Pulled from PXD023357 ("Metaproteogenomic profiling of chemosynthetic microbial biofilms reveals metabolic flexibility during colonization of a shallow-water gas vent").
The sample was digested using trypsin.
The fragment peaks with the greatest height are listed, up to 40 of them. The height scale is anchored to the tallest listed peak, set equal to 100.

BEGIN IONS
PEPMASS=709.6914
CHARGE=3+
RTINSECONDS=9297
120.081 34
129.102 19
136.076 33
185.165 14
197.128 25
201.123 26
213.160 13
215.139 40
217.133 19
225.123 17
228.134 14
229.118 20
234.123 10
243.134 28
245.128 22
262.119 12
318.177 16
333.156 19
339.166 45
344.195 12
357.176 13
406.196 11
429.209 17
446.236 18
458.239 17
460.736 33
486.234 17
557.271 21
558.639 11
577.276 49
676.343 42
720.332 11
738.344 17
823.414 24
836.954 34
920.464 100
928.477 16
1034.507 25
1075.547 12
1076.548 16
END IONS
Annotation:
* 120.081 = immonium F
* 129.102 = y1-H2O
* 136.076 = immonium Y
* 215.139 = a2
* 217.133 = internal-PF-CO
* 225.123 = b2-H2O
* 228.134 = internal-LN
* 234.123 = internal-NF-CO
* 243.134 = b2
* 245.128 = internal-PF
* 262.119 = internal-NF
* 318.177 = y3
* 333.156 = internal-NFA
* 339.166 = b3-H2O
* 344.195 = internal-PFV
* 357.176 = b3
* 406.196 = internal-YLE
* 429.209 = y4-NH3
* 446.236 = y4
* 458.239 = internal-NPFV
* 460.736 = y8 2+
* 486.234 = b4-H2O
* 557.271 = b5-H2O
* 577.276 = y5
* 676.343 = y6
* 720.332 = b6-H2O
* 738.344 = b6
* 823.414 = y7
* 920.464 = y8
* 1034.507 = y9
* 1075.547 = b9-H2O
* 1076.548 = b9-H2O iso1
Potential peptides:
* ELNFAYLEINPFVMQGNK (0.99)
Mods: none
Molecular formula: C98H147N23O28S
Calculated monoisotopic mass: 2126.0507 Da
Backbone bonds with an ion: 10 of 17
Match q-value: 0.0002
Neutral mass: 2126.052 Da
Residues the ladder does not order: E1-L2, F4-Y6, L7-I9, G16-K18